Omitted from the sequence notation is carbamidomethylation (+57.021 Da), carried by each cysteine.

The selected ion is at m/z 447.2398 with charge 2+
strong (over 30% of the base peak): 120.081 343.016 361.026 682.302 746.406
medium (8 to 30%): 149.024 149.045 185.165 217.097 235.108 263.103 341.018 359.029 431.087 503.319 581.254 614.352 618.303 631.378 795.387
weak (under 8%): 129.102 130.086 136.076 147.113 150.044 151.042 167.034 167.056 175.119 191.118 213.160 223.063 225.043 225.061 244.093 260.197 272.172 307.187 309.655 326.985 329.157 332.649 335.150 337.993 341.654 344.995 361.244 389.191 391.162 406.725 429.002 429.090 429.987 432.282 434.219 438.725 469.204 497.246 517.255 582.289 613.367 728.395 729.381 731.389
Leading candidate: FDQAATIK (very strong, 99%)
Modifications: none
Monoisotopic mass: 892.4654 Da
Mass error: -0.4 ppm
Intensity explained: 31%
Cleavages seen: 7 of 7
Organism: Dehalococcoides mccartyi
Order taken from the database: none
What each peak is: y1 at 147.113 | y2 at 260.197 | y3 at 361.244 | y4 at 432.282 | y5 at 503.319 | y6 at 631.378 | y7 at 746.406 | b2 at 263.103 | b3 at 391.162 | y1-18 at 129.102 | y1-17 at 130.086 | y6-18 at 613.367 | y6-17 at 614.352 | y6-18(2+) at 307.187 | y7-18 at 728.395 | y7-17 at 729.381 | a2 at 235.108 | p-17(2+) at 438.725 | F immonium at 120.081

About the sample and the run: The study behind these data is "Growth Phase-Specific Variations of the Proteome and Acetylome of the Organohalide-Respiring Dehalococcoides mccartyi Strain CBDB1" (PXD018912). The sample derives from Dehalococcoides mccartyi CBDB1. Sample conditions: strain: CBDB1; material: cells; medium: carbonate-buffered synthetic medium with acetate, hydrogen and 1,2,3-trichlorobenzene. Protease for the digest: trypsin.